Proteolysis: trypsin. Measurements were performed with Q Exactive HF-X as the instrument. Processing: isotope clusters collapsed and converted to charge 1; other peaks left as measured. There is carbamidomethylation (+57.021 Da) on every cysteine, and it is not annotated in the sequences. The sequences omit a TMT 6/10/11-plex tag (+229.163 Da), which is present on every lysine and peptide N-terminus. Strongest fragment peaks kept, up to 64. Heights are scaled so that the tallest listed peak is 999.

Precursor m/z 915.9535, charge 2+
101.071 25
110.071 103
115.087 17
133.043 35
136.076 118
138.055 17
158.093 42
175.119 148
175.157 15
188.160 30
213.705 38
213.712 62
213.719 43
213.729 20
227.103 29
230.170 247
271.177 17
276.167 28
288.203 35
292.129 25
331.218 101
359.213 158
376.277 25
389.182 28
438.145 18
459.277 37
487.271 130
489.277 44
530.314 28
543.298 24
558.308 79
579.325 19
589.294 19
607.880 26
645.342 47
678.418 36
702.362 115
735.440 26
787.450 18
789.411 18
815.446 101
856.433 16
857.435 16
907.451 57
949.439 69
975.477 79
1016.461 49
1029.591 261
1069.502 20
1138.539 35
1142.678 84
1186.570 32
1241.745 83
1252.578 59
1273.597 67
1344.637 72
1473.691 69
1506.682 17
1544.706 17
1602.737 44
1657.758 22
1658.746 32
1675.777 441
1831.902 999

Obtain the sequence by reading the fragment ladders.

Precursor m/z 915.9535, charge 2+, neutral mass 1829.892 Da.

We read the y series from the C-terminus, starting from water plus a proton (19.018):
y1 175.119: +156.101 = R
y2 288.203: +113.084 = L/I
y4 579.325: +291.122 = a gap that fits Q + Y (order open)
y6 856.433: +277.108 = a gap that fits N + Y (order open)
y7 1016.461: +160.028 = C(+57.02)
y9 1186.570: +170.109 = a gap that fits A + V, or G + L/I (order open)
y10 1273.597: +87.027 = S
y11 1344.637: +71.040 = A
Remainder from the last y ion to MH+: 486.26 = a gap that fits A + W, or C(+57.02) + P, or E + Q, after taking off the terminal +229.16 (order open)

b-ion series, N-terminus onward, starting at 1.007 (a proton):
b1 359.213: +358.206 = E with the terminal +229.16
b2 487.271: +128.058 = Q
b3 558.308: +71.037 = A
b4 645.342: +87.034 = S
b5 702.362: +57.020 = G
b6 815.446: +113.084 = L/I
b7 975.477: +160.031 = C(+57.02)
b8 1138.539: +163.062 = Y
b9 1252.578: +114.039 = N

That gives EQASGLCYN<291.122>LR; these steps do not settle the rest. I and L are not distinguished.

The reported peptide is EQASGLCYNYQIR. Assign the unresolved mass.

- YQ: calculated 291.122, observed 291.122
The whole peptide comes to 1829.893 Da, against 1829.892 measured.

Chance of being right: 99%
Peak labels:
| m/z | ion |
|---|---|
| 101.071 | Q immonium |
| 133.043 | C(cam) immonium |
| 136.076 | Y immonium |
| 158.093 | y1-NH3 |
| 175.119 | y1 |
| 230.170 | tag ion |
| 271.177 | y2-NH3 |
| 288.203 | y2 |
| 331.218 | a1 |
| 359.213 | b1 |
| 438.145 | internal CYN |
| 459.277 | a2 |
| 487.271 | b2 |
| 530.314 | a3 |
| 558.308 | b3 |
| 579.325 | y4 |
| 645.342 | b4 |
| 702.362 | b5 |
| 787.450 | a6 |
| 815.446 | b6 |
| 856.433 | y6 |
| 857.435 | y6 isotope |
| 975.477 | b7 |
| 1016.461 | y7 |
| 1138.539 | b8 |
| 1186.570 | y9 |
| 1252.578 | b9 |
| 1273.597 | y10 |
| 1344.637 | y11 |